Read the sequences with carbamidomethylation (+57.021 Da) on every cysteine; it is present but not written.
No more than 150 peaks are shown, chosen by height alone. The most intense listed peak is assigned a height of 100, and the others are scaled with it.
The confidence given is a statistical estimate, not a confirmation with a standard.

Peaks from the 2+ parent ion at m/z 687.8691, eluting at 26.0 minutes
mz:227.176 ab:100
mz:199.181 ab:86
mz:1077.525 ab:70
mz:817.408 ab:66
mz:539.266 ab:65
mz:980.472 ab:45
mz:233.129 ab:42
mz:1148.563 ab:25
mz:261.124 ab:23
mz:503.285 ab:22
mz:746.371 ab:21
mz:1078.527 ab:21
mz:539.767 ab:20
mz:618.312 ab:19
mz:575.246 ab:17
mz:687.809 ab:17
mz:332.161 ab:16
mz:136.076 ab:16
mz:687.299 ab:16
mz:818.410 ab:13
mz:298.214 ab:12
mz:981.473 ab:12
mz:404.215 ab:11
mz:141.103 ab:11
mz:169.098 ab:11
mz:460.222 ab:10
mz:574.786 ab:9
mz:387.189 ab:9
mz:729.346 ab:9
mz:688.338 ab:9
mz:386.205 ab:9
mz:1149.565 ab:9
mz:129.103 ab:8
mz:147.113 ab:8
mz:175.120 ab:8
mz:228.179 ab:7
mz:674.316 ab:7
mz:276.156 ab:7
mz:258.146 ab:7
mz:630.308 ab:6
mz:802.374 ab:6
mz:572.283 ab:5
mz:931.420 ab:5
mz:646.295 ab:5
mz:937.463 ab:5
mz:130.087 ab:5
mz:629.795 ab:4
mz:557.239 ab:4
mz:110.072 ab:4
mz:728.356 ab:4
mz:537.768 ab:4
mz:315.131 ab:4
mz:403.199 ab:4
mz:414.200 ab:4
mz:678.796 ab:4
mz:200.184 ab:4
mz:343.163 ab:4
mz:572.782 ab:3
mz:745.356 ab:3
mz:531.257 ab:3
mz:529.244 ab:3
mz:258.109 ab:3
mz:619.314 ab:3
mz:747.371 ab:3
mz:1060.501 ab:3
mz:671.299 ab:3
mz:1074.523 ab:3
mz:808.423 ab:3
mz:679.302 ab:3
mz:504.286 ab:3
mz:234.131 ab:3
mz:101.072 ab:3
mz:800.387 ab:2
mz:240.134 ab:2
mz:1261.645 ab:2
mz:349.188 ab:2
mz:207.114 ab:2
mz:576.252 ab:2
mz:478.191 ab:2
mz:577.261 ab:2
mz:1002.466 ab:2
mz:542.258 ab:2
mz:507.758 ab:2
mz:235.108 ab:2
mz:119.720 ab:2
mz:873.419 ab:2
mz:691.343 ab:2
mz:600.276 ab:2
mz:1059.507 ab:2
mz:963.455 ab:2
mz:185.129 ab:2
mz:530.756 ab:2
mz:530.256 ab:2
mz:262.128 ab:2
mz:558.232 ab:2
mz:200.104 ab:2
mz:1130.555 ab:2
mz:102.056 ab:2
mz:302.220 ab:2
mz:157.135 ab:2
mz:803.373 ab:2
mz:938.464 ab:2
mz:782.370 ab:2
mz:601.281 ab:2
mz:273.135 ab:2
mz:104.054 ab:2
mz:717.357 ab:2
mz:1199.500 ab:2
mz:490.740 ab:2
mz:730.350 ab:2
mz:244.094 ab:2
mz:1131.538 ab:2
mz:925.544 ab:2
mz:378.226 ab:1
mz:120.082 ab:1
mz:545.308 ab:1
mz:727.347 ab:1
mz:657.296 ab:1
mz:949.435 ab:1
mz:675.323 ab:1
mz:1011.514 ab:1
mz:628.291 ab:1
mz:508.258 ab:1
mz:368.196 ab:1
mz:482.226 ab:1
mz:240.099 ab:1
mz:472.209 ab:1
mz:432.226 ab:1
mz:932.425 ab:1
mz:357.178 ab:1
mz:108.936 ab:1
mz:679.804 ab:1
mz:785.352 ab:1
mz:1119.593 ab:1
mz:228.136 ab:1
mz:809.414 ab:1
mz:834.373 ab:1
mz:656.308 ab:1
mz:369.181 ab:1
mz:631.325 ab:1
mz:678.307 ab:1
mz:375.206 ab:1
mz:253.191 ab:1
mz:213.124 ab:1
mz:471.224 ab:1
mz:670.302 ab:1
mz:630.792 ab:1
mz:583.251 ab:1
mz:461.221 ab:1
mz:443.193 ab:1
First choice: ILAPYAQDVQEK
ID confidence: 99%
Modified residues: none
Elemental formula: C62H99N15O20
Monoisotopic mass: 1373.7191 Da
Cleavages seen: 11 of 11
Protein: Apolipoprotein A-IV (APOA4, A0A8M1FT95)
Precursor neutral mass: 1373.724 Da
Peak identities: 227.18 = b2; 199.18 = a2; 1077.53 = y9; 817.41 = y7; 539.27 = y9++; 980.47 = y8; 233.13 = int PY-CO; 1148.56 = y10; 261.12 = int PY; 503.29 = y4; 746.37 = y6; 1078.53 = y9 M+1; 539.77 = y9++ M+1; 618.31 = y5; 575.25 = int PYAQD; 332.16 = int APY; 136.08 = immonium Y; 818.41 = y7 M+1; 298.21 = b3; 981.47 = y8 M+1; 404.22 = y3; 141.10 = int AP-CO; 169.10 = int AP; 460.22 = int PYAQ; 574.79 = y10++; 387.19 = y3-NH3; 729.35 = y6-NH3; 386.21 = y3-H2O; 1149.57 = y10 M+1; 129.10 = y1-H2O; 147.11 = y1; 228.18 = b2 M+1; 674.32 = int PYAQDV; 276.16 = y2; 258.15 = y2-H2O; 130.09 = y1-NH3; 728.36 = y6-H2O; 315.13 = int AQD; 403.20 = int APYA; 414.20 = int AQDV; 200.18 = a2 M+1; 343.16 = int QDV; 258.11 = int QE; 619.31 = y5 M+1; 747.37 = y6 M+1; 1060.50 = y9-NH3; 504.29 = y4 M+1; 234.13 = int PY-CO M+1; 101.07 = immonium Q; 800.39 = y7-NH3; 1261.65 = y11; 207.11 = int YA-CO; 576.25 = int PYAQD M+1; 235.11 = int YA; 1059.51 = y9-H2O; 185.13 = int LA; 530.76 = y9-NH3++; 530.26 = y9-H2O++; 262.13 = int PY M+1; 200.10 = int AQ; 1130.56 = y10-H2O; 102.06 = immonium E; 157.14 = int LA-CO; 490.74 = y8++; 730.35 = y6-NH3 M+1; 244.09 = int QD; 1131.54 = y10-NH3; 675.32 = int PYAQDV M+1; 482.23 = y8-NH3++; 240.10 = int QE-H2O; 472.21 = int DVQE; 357.18 = int VQE; 228.14 = int VQ; 631.33 = y11++; 471.22 = int QDVQ; 461.22 = int PYAQ M+1

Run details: The sample was taken from Ursus arctos arctos. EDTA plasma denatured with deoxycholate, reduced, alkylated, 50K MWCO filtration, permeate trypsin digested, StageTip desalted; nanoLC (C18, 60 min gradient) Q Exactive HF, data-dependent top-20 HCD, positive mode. Proteolysis: trypsin. The measurements used Q Exactive HF as the mass spectrometer and HCD for fragmentation.